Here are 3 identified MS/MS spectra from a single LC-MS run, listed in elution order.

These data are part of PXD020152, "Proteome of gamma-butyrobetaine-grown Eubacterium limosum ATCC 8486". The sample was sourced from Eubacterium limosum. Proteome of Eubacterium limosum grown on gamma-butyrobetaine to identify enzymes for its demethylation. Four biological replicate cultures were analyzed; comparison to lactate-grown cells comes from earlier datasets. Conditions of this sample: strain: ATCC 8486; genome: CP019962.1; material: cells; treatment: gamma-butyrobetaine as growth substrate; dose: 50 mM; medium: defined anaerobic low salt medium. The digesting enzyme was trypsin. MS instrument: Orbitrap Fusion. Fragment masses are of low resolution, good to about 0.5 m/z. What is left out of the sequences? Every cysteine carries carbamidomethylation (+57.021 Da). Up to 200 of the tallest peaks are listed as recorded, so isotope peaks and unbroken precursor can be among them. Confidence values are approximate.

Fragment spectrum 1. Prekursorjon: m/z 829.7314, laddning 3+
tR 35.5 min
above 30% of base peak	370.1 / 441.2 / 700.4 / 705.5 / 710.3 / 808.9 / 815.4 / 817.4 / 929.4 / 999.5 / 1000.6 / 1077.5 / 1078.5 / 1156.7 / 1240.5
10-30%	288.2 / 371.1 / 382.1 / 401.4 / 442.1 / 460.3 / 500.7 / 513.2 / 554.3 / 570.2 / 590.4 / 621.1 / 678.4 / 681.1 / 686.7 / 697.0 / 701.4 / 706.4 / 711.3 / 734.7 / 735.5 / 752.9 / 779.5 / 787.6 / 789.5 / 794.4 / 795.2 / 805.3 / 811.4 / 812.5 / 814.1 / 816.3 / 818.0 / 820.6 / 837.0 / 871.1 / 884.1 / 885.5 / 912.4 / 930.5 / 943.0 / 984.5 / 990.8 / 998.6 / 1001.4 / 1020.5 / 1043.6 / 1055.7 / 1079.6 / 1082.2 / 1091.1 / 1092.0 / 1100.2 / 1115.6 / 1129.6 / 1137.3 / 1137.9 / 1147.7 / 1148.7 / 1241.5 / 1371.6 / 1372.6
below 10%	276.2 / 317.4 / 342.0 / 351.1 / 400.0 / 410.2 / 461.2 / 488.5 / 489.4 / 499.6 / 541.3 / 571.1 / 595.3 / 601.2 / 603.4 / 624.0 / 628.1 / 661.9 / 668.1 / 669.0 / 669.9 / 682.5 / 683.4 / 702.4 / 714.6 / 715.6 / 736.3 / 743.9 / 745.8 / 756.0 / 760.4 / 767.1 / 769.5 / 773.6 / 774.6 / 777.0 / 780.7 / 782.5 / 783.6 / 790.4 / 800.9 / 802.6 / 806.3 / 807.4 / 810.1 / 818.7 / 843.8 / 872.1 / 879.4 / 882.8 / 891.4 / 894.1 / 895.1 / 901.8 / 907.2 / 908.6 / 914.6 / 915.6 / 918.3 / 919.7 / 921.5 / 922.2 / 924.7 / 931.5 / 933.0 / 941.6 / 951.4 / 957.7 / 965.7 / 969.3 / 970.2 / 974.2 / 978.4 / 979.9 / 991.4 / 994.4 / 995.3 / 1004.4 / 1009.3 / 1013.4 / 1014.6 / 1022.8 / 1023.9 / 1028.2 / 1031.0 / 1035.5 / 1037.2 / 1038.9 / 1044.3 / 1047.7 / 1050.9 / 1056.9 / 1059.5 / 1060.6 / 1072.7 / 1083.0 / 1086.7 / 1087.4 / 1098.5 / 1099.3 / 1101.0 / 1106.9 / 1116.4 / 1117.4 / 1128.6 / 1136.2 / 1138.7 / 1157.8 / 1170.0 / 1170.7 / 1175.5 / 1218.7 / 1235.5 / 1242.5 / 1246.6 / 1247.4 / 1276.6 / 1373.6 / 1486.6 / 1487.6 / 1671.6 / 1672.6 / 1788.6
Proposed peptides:
#1 LVYLTDTDGVYMDANDPDSIIR selected as M+1 | secure
Intensity explained: 35% | From protein: Acetylglutamate kinase (argB, A0AAC9W4K4) | Residues whose order the peaks leave open: L1-V2, Y3-L4, T7-D8, D18-S19
Explained peaks: y(2) at 288.2; y(5) at 603.4; y(6) at 700.4; y(7) at 815.4; y(8) at 929.4; y(9)^2+ at 500.7; y(10) at 1115.6; y(11) at 1246.6; y(12)^2+ at 705.5; y(16)^2+ at 891.4; y(18)^2+ at 999.5; y(20)^2+ at 1137.9; b(5) at 590.4; b(8) at 921.5; b(9) at 978.4; b(10) at 1077.5; b(11) at 1240.5; b(11)^2+ at 621.1; b(12) at 1371.6; b(13) at 1486.6; b(13)^2+ at 743.9; b(14)^2+ at 779.5; b(15) at 1671.6; b(19)^2+ at 1043.6; b(20)^2+ at 1100.2; b(21)^2+ at 1156.7; y(8)-17 at 912.4; y(10)-17 at 1098.5; b(10)-18 at 1059.5; b(20)-18^2+ at 1091.1; y(6) isotope at 701.4; y(7) isotope at 816.3; y(8) isotope at 930.5; b(10)-18 isotope at 1060.6; b(10) isotope at 1078.5; y(10)-17 isotope at 1099.3; y(10) isotope at 1116.4; b(11) isotope at 1241.5; b(12) isotope at 1372.6; b(13) isotope at 1487.6; b(15) isotope at 1672.6

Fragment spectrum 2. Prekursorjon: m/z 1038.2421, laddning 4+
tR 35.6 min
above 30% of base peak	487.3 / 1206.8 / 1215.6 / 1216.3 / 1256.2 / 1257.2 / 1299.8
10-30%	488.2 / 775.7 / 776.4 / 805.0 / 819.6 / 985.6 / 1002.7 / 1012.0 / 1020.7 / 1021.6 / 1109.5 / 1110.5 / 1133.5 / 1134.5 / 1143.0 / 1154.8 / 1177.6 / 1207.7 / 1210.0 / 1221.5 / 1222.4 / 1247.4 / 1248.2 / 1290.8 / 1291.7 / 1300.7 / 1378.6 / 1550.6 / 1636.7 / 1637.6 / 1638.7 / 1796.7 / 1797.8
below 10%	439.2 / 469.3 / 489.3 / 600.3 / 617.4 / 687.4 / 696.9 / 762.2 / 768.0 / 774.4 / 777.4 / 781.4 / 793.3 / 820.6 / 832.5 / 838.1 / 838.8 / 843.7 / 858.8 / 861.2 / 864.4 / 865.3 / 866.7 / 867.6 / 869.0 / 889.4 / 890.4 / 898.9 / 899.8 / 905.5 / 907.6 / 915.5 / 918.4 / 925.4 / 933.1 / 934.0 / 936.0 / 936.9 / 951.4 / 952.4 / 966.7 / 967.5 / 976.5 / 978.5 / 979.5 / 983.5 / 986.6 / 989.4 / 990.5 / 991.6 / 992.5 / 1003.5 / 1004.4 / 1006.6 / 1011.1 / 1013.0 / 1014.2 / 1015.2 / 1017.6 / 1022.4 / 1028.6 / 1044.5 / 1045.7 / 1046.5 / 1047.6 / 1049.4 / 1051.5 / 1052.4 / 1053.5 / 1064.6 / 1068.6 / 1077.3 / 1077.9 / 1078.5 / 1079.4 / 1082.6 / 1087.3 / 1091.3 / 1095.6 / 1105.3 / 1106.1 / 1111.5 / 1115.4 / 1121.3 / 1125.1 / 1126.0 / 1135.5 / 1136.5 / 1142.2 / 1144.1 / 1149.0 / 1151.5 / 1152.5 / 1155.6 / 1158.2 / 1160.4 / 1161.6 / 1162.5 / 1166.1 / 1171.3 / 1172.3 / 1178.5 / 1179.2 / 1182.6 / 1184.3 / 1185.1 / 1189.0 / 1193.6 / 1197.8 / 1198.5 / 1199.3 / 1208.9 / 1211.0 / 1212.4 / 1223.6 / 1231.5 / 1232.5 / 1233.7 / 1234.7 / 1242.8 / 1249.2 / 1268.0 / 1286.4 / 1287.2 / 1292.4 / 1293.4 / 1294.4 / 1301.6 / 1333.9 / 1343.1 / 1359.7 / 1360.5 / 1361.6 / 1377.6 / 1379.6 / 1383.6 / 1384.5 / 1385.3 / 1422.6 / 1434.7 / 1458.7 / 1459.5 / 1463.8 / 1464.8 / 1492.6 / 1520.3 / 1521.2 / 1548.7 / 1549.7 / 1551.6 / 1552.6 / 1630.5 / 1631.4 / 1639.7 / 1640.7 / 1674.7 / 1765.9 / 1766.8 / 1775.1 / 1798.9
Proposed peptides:
#1 CALDYELLAQSIGGGHGQVANEGAVSPACLGYDSSLPENK selected as M+2 | secure
Intensity explained: 32% | Residues whose order the peaks leave open: C1-L7, S11-G13, G14-V19, A20-E22, P27-L30, P37-K40
Explained peaks: y(4) at 487.3; y(5) at 600.3; y(7) at 774.4; y(8) at 889.4; y(9) at 1052.4; y(10) at 1109.5; y(14) at 1550.6; y(15) at 1637.6; y(15)^2+ at 819.6; b(7) at 865.3; b(8) at 978.5; b(9) at 1049.4; b(10) at 1177.6; b(13) at 1434.7; b(19)^2+ at 985.6; b(22)^2+ at 1143.0; b(23)^2+ at 1171.3; b(24)^2+ at 1206.8; b(25)^2+ at 1256.2; b(26)^2+ at 1299.8; b(20)-18^2+ at 1012.0; b(26)-18^2+ at 1290.8; y(4) isotope at 488.2; b(8) isotope at 979.5; y(9) isotope at 1053.5; b(10) isotope at 1178.5; y(14) isotope at 1551.6; y(15) isotope at 1638.7

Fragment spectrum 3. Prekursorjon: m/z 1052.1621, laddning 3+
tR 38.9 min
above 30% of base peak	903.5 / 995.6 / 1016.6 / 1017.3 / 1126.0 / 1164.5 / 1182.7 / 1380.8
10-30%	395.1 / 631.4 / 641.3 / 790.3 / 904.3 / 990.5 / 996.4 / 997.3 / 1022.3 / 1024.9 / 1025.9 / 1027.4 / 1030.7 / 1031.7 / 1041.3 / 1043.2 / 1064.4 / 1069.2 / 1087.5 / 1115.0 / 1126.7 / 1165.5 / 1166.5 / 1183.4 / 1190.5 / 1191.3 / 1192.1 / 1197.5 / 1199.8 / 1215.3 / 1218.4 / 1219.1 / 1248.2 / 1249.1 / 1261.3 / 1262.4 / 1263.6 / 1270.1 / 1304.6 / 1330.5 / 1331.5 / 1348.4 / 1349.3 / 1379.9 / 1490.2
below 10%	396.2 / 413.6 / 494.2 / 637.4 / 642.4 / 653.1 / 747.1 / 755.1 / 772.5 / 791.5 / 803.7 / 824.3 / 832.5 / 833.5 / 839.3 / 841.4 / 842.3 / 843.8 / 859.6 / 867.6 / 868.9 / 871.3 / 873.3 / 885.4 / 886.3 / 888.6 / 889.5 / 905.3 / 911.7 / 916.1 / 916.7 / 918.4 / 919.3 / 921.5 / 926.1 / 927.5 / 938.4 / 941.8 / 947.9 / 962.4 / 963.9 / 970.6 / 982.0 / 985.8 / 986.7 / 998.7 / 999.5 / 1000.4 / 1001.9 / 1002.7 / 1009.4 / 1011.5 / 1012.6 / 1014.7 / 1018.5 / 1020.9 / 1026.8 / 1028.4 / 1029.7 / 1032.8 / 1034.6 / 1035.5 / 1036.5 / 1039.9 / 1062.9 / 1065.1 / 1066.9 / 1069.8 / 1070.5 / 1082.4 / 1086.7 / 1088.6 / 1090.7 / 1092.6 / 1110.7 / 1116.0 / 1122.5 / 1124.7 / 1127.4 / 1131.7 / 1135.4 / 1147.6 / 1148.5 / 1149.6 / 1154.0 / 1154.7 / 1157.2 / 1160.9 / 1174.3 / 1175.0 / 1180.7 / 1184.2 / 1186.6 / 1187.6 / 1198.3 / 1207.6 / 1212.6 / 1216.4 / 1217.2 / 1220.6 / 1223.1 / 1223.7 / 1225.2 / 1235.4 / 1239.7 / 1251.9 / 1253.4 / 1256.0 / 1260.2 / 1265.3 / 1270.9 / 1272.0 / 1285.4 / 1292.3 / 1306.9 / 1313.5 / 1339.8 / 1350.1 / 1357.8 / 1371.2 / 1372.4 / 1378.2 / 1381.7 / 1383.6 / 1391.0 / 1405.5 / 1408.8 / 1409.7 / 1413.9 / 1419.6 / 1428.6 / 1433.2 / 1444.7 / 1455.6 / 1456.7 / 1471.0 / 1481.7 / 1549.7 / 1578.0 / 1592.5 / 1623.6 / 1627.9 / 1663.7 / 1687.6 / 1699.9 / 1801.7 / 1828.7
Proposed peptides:
#1 LEDTPAYINFPGTEDSVNYGESIFVGYR selected as M+1 | secure
Intensity explained: 33% | Residues whose order the peaks leave open: L1-Y7, P11-T13, E14-D15, S16-V17, G20-E21, S22-I23
Explained peaks: y(3) at 395.1; y(4) at 494.2; y(5) at 641.3; y(7) at 841.4; y(9) at 1027.4; y(10) at 1190.5; y(11) at 1304.6; y(18)^2+ at 995.6; y(19)^2+ at 1069.2; y(20)^2+ at 1126.0; y(21)^2+ at 1182.7; b(7) at 790.3; b(8) at 903.5; b(9) at 1017.3; b(10) at 1164.5; b(13) at 1419.6; b(15) at 1663.7; b(19)^2+ at 1064.4; b(24)^2+ at 1330.5; b(26)^2+ at 1408.8; b(27)^2+ at 1490.2; y(9)-18 at 1009.4; b(8)-18 at 885.4; b(25)-18^2+ at 1371.2; y(3) isotope at 396.2; y(5) isotope at 642.4; b(7) isotope at 791.5; y(7) isotope at 842.3; b(8) isotope at 904.3; y(9) isotope at 1028.4; b(10) isotope at 1165.5; y(10) isotope at 1191.3